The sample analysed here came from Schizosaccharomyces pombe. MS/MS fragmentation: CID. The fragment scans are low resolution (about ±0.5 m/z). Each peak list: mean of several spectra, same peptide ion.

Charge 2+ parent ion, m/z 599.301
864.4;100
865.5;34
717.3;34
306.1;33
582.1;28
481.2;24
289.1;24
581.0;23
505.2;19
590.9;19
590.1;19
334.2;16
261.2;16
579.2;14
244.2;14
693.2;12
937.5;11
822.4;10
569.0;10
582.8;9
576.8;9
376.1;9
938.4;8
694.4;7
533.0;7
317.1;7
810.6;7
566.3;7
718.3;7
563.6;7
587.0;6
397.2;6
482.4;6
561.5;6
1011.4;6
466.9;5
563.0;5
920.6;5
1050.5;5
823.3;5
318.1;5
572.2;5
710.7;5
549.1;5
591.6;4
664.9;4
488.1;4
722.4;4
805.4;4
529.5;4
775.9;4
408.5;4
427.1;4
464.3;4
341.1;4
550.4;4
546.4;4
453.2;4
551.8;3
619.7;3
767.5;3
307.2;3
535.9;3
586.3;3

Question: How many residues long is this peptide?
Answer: Residue count: 9.

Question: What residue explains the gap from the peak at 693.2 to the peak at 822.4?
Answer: Observed difference: 129.2. Matching residue: glutamate (E). Residue mass: 129.0.

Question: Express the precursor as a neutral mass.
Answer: 1196.587 Da. Working: subtract the proton mass 1.00728 from the m/z, then multiply by 2.

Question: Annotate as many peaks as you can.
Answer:
y_2-NH3 or y_4-H2O^2	244.2
y_2	261.2
a_2	306.1
b_2	334.2
y_3	376.1
a_3	453.2
b_3	481.2
b_3 isotope	482.4
y_4-NH3	488.1
y_4	505.2
a_4	566.3
y_5-H2O	586.3
parent-H2O^2	590.1
b_5	693.2
y_6	717.3
y_6 isotope	718.3
b_6	822.4
b_6 isotope	823.3
y_7	864.4
y_7 isotope	865.5
b_7	937.5
b_7 isotope	938.4
y_8	1011.4

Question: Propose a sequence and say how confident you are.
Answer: WFFLVEDNK (99%)

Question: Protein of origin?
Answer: Uncharacterized protein C8F11.08c (SPAC8F11.08c, Q9UT29), residues 365 to 373.

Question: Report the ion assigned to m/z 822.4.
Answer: m/z 822.4, ion b_6, the first 6 residues (WFFLVE), charge 1+.